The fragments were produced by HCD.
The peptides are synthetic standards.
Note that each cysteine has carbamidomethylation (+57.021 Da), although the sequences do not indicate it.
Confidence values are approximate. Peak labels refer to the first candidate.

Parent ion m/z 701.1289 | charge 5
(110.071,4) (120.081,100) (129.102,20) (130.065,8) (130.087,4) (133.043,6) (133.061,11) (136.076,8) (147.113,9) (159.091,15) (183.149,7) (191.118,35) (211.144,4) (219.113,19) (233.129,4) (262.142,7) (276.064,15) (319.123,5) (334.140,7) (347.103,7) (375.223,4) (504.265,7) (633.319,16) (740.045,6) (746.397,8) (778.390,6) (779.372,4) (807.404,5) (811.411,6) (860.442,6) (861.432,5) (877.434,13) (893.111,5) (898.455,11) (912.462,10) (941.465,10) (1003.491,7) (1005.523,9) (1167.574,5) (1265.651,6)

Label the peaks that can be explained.
y(1) 147.113
y(2) 262.142
y(3) 375.223
y(4) 504.265
y(5) 633.319
y(6) 746.397
y(7) 877.434
y(8) 1005.523
y(10) 1265.651
y(13)^2+ 807.404
y(15)^2+ 912.462
y(18)^3+ 740.045
y(19)^3+ 778.390
y(20)^3+ 811.411
y(21)^3+ 860.442
y(22)^3+ 898.455
y(23)^3+ 941.465
y(24)^3+ 1003.491
b(2) 219.113
b(3) 334.140
y(1)-H2O 129.102
y(1)-NH3 130.087
a(2) 191.118
int. PL-CO 183.149
int. PL 211.144
int. DC 276.064
int. ADC 347.103
immonium H 110.071
immonium F 120.081
immonium C(cam) 133.043
immonium Y 136.076
immonium W 159.091

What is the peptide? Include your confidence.
FADCWENFVDHEKPLSFNPYKMLEELDK
Assignment confidence: near certain
Alternatives: none close

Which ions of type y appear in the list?
y1, y2, y3, y4, y5, y6, y7, y8, y10, y13, y15, y18, y19, y20, y21, y22, y23 and y24.

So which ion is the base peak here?
Ion immonium F is the peak at m/z 120.081: the immonium ion of phenylalanine.